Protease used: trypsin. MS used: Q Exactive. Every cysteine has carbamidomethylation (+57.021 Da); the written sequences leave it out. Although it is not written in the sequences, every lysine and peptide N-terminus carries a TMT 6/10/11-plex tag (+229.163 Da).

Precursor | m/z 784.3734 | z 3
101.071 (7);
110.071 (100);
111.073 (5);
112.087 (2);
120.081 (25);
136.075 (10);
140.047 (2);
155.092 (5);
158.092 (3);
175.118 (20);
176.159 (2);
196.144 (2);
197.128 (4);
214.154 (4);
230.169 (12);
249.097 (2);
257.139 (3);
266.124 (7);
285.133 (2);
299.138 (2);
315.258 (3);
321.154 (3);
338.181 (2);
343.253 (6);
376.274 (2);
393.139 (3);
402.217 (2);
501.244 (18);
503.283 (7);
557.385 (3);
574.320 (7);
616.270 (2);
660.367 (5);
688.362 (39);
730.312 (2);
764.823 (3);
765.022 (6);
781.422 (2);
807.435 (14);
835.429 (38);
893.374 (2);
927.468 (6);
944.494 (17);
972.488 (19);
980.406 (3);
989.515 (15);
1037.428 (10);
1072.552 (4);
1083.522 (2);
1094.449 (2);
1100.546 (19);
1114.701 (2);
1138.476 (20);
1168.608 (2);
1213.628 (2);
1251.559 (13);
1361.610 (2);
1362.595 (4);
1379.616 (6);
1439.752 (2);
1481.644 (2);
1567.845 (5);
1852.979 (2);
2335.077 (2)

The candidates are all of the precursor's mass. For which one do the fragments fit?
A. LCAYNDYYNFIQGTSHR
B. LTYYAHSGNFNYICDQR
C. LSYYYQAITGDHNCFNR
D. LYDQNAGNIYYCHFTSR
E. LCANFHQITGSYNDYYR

E, namely LCANFHQITGSYNDYYR. Number of matched b and y ions: 4 for A, 2 for B, 2 for C, 2 for D and 19 for E.

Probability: 0.99
Peak labels: y1 +R at 175.12, y2 +Y at 338.18, y3 +Y at 501.24, y4 +D at 616.27, y5 +N at 730.31, y6 +Y at 893.37, y7 +S at 980.41, y8 +G at 1037.43, y9 +T at 1138.48, y10 +I at 1251.56, y11 +Q at 1379.62, b1 +L at 343.25, b2 +C at 503.28, b3 +A at 574.32, b4 +N at 688.36, b5 +F at 835.43, b6 +H at 972.49, b7 +Q at 1100.55, b8 +I at 1213.63, y1-NH3 at 158.09, y2-NH3 at 321.15, y11-H2O at 1361.61, y11-NH3 at 1362.60, b7-NH3 at 1083.52, a1 at 315.26, a4 at 660.37, a5 at 807.44, a6 at 944.49, a7 at 1072.55, int FH-CO at 257.14, int HQ at 266.12, int FH at 285.13, int YND at 393.14, immonium Q at 101.07, immonium H at 110.07, immonium R-NH3 at 112.09, immonium F at 120.08, immonium Y at 136.08, tag ion at 230.17, immonium H 13C at 111.07